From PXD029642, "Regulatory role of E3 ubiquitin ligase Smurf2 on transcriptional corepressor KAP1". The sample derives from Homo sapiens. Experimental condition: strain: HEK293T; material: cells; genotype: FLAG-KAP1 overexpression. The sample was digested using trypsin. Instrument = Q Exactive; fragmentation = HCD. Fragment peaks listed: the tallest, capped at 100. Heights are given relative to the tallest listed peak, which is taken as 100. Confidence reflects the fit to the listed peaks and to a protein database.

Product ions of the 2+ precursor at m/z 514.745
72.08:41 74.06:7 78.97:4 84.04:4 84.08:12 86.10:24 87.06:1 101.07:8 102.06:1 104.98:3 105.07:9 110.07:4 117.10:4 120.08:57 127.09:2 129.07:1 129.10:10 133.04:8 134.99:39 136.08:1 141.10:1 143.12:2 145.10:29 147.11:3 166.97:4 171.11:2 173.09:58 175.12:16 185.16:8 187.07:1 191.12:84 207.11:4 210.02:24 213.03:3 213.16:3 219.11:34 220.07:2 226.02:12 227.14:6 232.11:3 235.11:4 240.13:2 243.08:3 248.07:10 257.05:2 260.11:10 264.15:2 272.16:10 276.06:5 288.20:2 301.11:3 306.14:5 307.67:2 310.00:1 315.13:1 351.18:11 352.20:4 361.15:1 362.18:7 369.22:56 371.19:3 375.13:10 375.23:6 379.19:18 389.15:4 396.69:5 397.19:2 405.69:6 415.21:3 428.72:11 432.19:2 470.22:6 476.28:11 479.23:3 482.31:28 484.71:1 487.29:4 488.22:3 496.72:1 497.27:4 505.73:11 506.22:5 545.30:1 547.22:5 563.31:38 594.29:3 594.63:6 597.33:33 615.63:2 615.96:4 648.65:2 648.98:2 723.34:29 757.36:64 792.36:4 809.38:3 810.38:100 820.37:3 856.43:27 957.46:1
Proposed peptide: AFSC[Carbamidomethyl]STSLR
Posterior probability: 99%
Alternative assignments: n/a
Molecular formula: C42H69N13O15S; Theoretical neutral mass: 1027.4757 Da; Share of listed intensity explained: 39%; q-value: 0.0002; Precursor neutral mass: 1027.475 Da; Residues whose order the peaks leave open: none
Peak identities: {"immonium T": 74.06, "immonium L/I": 86.10, "immonium F": 120.08, "immonium C(cam)": 133.04, "y1+": 175.12, "a2+": 191.12, "b2+": 219.11, "y2+": 288.20, "b3+": 306.14, "y6++": 362.18, "y3+": 375.23, "y7-H2O++": 396.69, "y7++": 405.69, "y8-H2O++": 470.22, "y4+": 476.28, "y8++": 479.23, "y5-H2O+": 545.30, "y5+": 563.31, "y6+": 723.34, "y7+": 810.38}
Further peaks fit a co-eluting peptide: TAVC[Carbamidomethyl]DIPPR, 2+, precursor 514.76. Ions: b2+ 173.09, b3+ 272.16, y3+ 369.22, b4+ 432.19, y4+ 482.31, b5+ 547.22, y5+ 597.33, y6+ 757.36, y7+ 856.43